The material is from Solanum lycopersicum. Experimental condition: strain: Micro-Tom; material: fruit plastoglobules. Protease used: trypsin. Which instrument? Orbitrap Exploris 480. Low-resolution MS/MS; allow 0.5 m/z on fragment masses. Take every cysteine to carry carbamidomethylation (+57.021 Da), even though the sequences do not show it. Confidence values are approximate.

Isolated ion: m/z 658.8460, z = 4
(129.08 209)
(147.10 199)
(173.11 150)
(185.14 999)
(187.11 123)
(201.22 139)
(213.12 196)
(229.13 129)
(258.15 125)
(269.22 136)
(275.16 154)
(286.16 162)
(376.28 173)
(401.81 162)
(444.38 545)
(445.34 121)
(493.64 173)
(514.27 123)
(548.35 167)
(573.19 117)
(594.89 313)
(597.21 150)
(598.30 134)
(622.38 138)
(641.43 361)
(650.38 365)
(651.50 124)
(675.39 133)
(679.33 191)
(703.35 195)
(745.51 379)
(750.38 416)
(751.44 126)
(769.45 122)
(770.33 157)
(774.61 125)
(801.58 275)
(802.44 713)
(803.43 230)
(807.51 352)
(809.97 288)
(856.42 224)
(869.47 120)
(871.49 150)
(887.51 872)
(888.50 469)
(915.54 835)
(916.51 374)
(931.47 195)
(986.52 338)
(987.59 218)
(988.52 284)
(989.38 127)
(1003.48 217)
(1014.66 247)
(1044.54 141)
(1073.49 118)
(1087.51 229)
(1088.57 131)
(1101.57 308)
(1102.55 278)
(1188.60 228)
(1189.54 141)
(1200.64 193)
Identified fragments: 147.10: y1 +K, 275.16: y2 +Q, 376.28: y3 +T, 548.35: y5 +TA, 679.33: y6 +M, 750.38: y7 +A, 887.51: y8 +H, 444.38: y8++, 986.52: y9 +V, 1087.51: y10 +T, 1188.60: y11 +T, 594.89: y11++, 809.97: y15++, 769.45: y21+++, 807.51: y22+++ +N, 213.12: b2 +VI, 802.44: b7, 401.81: b7++, 915.54: b8 +I, 1014.66: b9 +V, 1200.64: b11 +EG, 129.08: y1-H2O, 258.15: y2-NH3, 869.47: y8-H2O, 185.14: a2, 745.51: y14++ or b6, 751.44: y7 M+1, 803.43: b7 M+1, 888.50: y8 M+1, 916.51: b8 M+1, 987.59: y9 M+1, 1088.57: y10 M+1, 1189.54: y11 M+1
Match: VINDRFGIVEGLMTTVHAMTATQK - 0.99
Mods: none; Chemical formula: C114H190N32O35S2; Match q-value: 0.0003; Measured neutral mass: 2631.355 Da; Stretches of unproven order: V1-I2, D4-G7, E10-G11, L12-M13, T20-A21